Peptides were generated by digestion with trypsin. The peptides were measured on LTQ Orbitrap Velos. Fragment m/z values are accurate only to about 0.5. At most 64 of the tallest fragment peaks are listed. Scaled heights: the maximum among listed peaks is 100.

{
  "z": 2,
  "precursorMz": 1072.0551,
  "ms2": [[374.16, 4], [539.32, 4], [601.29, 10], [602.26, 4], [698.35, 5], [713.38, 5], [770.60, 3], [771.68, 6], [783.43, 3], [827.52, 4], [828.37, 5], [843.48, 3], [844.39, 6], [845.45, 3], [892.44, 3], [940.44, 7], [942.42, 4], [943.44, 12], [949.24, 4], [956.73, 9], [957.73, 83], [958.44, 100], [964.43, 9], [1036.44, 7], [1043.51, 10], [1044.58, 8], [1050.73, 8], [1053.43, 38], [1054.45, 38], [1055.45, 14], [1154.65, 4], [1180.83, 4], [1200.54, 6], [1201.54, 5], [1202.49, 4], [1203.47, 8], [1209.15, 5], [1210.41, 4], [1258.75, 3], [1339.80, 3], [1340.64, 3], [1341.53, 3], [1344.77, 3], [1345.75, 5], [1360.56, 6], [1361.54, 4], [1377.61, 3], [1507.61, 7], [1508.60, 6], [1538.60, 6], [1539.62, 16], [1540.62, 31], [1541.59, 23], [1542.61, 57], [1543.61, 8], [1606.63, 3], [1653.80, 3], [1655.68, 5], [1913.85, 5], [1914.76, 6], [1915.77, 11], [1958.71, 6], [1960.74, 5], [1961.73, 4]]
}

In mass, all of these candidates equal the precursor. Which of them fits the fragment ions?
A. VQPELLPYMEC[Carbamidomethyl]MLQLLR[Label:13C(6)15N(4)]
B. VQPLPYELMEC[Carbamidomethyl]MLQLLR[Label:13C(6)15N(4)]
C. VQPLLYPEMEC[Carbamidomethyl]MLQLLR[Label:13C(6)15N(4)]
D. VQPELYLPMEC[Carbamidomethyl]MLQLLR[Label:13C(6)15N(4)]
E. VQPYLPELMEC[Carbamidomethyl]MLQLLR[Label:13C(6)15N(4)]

VQPYLPELMEC[Carbamidomethyl]MLQLLR[Label:13C(6)15N(4)], option E. How many b and y ions match? 12 for A, 13 for B, 11 for C, 13 for D and 17 for E.

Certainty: firm, 99%
Explained peaks: {"y4": 539.32, "b5": 601.29, "b6": 698.35, "y6": 783.43, "y13^2": 828.37, "b8": 940.44, "y7": 943.44, "y15^2": 958.44, "a9": 1043.51, "b9-18": 1053.43, "b10": 1200.54, "b10 isotope": 1201.54, "y9": 1203.47, "b11": 1360.56, "b11 isotope": 1361.54, "y12": 1542.61, "y12 isotope": 1543.61, "y13": 1655.68, "y15": 1915.77}